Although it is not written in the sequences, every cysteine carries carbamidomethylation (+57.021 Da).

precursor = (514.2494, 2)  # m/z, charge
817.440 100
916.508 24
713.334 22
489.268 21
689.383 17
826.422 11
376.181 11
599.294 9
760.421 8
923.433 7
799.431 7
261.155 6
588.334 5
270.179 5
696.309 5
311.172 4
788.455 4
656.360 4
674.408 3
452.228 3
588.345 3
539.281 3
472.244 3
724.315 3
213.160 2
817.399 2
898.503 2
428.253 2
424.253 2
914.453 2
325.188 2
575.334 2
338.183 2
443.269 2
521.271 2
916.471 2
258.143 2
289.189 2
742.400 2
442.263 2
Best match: NSINFNYR
How sure: 99%
Modifications: none | Chemical formula: C45H66N14O14 | Monoisotopic mass: 1026.4883 Da | Error: -3.9 ppm | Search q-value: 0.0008 | Protein: Outer membrane receptor proteins, mostly Fe transport (SAMN05444388_113112, A0A1M5UEQ7) | Protein positions: 664-671 | Taxon: Flavobacterium johnsoniae
Peak assignments: y2 (338.183), y3 (452.228), y4 (599.294), y5-NH3 (696.309), y5 (713.334), y6 (826.422)

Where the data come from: Organism: Flavobacterium johnsoniae. The digest was prepared with trypsin. Which instrument? timsTOF Pro.